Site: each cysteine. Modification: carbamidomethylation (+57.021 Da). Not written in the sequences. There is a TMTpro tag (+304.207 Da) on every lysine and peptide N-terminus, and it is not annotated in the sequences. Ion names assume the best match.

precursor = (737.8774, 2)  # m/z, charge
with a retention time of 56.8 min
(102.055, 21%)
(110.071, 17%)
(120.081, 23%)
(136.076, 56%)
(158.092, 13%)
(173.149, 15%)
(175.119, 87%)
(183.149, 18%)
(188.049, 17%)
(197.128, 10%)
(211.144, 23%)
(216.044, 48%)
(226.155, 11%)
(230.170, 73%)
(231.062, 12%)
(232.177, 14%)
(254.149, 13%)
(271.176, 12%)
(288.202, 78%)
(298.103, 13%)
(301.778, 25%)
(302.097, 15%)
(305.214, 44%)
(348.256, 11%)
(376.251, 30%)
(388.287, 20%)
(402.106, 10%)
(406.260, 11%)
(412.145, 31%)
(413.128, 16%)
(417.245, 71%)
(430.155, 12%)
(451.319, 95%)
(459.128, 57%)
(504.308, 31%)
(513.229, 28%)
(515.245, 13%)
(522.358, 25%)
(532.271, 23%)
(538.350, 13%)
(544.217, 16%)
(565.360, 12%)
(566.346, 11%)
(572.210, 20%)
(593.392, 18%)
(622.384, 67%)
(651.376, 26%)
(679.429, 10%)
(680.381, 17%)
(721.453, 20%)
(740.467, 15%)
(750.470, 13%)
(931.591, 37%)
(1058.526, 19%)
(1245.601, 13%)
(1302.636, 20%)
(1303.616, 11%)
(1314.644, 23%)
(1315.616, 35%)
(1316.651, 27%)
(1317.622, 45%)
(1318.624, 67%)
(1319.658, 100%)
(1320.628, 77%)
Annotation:
y1+ +R: 175.119
y2+ +I: 288.202
y3+ +E: 417.245
y4+ +D: 532.271
b1+ +A: 376.251
b2+ +Q: 504.308
b3+ +F: 651.376
y1-NH3+: 158.092
y2-NH3+: 271.176
y4-NH3+: 515.245
a1+: 348.256
Imm-E: 102.055
Imm-F: 120.081
Imm-Y: 136.076
whole tag: 305.214
Call: AQFYEDEIR
Conf.: very high
Modified residues: only the fixed ones | Chemical formula: C60[13C]7H100N14[15N]2O21 | Theoretical neutral mass: 1473.7424 Da | Explained intensity: 29% | Backbone bonds with an ion: 7 of 8 | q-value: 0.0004 | Observed mass: 1473.740 Da | Order taken from the database: Y4-E5

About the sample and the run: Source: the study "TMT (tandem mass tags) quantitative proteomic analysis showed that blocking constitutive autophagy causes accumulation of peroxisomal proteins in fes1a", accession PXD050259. The specimen is from Arabidopsis thaliana. Enzymatic digestion was performed using trypsin. The mass spectrometer used was Q Exactive HF, with HCD as the fragmentation method.